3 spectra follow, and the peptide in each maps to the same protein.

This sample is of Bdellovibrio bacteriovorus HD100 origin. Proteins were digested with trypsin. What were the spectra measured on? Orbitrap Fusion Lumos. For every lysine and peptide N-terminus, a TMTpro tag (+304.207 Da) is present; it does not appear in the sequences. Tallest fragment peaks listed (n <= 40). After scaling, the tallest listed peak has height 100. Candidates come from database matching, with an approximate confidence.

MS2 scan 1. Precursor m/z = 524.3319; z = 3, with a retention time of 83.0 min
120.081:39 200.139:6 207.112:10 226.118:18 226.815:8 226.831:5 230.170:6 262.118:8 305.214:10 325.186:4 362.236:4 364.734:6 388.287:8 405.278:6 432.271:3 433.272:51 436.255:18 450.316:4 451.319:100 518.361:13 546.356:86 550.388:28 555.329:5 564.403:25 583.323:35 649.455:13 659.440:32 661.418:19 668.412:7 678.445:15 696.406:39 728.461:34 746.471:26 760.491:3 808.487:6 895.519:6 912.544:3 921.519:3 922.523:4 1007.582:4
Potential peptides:
  GAILSFNLK (99%)
Fragment assignments: 120.081 [imm(F)], 262.118 [internal-FN], 305.214 [intact tag], 362.236 [b(1)+], 405.278 [a(2)+], 433.272 [b(2)+], 451.319 [y(1)+], 518.361 [a(3)+], 546.356 [b(3)+], 564.403 [y(2)+], 659.440 [b(4)+], 661.418 [y(3)-NH3+], 678.445 [y(3)+], 728.461 [b(5)-H2O+], 746.471 [b(5)+], 808.487 [y(4)-NH3+], 895.519 [y(5)-NH3+], 912.544 [y(5)+], 1007.582 [b(7)+]

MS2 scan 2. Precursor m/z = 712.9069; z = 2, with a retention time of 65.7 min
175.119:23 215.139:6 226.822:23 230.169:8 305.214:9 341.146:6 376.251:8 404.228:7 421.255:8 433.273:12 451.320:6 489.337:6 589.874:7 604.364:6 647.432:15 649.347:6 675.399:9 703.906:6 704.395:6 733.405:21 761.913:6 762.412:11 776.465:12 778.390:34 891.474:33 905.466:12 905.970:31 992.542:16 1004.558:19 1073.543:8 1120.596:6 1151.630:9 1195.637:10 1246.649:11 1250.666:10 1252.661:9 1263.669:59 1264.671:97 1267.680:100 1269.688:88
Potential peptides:
  QSEEIIFVR (99%)
Fragment assignments: 175.119 [y(1)+], 305.214 [intact tag], 404.228 [y(3)-NH3+], 421.255 [y(3)+], 433.273 [b(1)+], 649.347 [b(3)+], 703.906 [precursor-H2O++], 704.395 [precursor-NH3++], 776.465 [y(6)+], 778.390 [b(4)+], 891.474 [b(5)+], 992.542 [y(8)+], 1004.558 [b(6)+], 1151.630 [b(7)+]

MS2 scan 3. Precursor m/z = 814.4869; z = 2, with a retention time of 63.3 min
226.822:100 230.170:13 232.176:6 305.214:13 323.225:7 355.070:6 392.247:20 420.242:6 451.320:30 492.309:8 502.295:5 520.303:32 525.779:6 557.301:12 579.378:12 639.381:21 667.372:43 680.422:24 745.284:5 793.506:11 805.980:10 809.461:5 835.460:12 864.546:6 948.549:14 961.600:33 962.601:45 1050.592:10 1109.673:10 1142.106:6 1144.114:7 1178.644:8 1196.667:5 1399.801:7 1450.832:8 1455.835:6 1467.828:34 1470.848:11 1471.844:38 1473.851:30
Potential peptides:
  SQFPALTQK (99%)
Fragment assignments: 305.214 [intact tag], 392.247 [b(1)+], 451.320 [y(1)+], 492.309 [a(2)+], 502.295 [b(2)-H2O+], 520.303 [b(2)+], 579.378 [y(2)+], 639.381 [a(3)+], 667.372 [b(3)+], 680.422 [y(3)+], 793.506 [y(4)+], 805.980 [precursor-NH3++], 835.460 [b(5)+], 864.546 [y(5)+], 948.549 [b(6)+], 961.600 [y(6)+]

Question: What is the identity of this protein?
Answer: Cysteine desulfurase (csdB, Q6MRA3).

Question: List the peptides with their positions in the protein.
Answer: SQFPALTQK (13-21), QSEEIIFVR (87-95), GAILSFNLK (335-343).

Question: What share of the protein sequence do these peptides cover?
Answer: The sequence coverage is 27 of 409 residues, equal to 7%.